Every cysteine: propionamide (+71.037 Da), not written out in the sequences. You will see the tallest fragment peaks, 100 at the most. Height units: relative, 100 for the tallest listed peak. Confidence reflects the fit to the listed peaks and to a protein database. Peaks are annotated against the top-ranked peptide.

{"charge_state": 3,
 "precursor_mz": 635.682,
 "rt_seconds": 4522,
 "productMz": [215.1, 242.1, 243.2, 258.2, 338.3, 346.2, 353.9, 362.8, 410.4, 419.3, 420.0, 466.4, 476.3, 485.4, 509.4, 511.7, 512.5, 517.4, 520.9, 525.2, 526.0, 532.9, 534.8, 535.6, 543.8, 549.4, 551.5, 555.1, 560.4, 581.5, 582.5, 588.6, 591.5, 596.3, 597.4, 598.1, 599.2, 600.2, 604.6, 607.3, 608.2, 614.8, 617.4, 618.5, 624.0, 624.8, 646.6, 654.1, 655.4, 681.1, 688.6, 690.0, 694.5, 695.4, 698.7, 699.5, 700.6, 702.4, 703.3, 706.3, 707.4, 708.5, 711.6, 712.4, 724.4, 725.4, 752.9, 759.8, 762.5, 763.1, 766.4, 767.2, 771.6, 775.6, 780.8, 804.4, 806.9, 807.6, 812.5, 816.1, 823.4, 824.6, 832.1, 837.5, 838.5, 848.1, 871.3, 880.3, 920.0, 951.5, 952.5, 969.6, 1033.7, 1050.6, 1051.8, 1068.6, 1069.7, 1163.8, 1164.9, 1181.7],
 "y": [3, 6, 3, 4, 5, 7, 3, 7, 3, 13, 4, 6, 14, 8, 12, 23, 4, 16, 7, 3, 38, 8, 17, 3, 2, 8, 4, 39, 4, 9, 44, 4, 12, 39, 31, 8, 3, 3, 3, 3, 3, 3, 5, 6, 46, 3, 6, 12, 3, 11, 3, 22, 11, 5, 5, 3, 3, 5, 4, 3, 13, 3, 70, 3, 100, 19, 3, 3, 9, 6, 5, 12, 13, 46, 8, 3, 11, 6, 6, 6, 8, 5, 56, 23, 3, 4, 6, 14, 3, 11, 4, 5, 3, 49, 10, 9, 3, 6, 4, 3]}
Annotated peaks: 724.4 y6; 711.6 y12(2+); 832.1 y14(2+); 1050.6 b9-H2O; 775.6 y13(2+); 582.5 b10-H2O(2+) or b5-NH3; 596.3 y5; 555.1 y14(3+); 526.0 b9-H2O(2+); 837.5 y7; 690.0 b12-H2O(2+); 725.4 y6+i; 534.8 b9(2+); 517.4 y13(3+); 476.3 b8-H2O(2+); 880.3 b15(2+); 419.3 y7(2+); 771.6 b13-H2O(2+); 707.4 y6-NH3; 509.4 y4; 654.1 y11(2+); 591.5 b10(2+); 951.5 b8-H2O; 694.5 b6-H2O; 806.9 b14-H2O(2+); 1051.8 b9-H2O+i; 1068.6 b9; 532.9 y9(2+); 485.4 b8(2+); 346.2 y3; 816.1 b14(2+); 338.3 b3-H2O; 969.6 b8; 952.5 b8-H2O+i; 708.5 y6-NH3+i; 838.5 y7+i; 655.4 b11(2+); 1181.7 b10; 1069.7 b9+i
First choice: EILQDIEKVIQSYAQK [0.99]
Mods: none
Elemental formula: C85H141N21O28
Backbone bonds with an ion: 13 of 15
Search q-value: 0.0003
Precursor neutral mass: 1904.024 Da

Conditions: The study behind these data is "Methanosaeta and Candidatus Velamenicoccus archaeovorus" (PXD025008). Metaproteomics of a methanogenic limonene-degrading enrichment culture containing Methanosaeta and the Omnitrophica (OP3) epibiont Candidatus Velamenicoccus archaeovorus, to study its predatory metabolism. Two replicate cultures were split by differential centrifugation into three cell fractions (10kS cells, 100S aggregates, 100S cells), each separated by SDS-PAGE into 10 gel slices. Digestion was done with trypsin. Fragment spectra were generated by CID and measured on LTQ Orbitrap Velos. The fragment scans are low resolution (about ±0.5 m/z).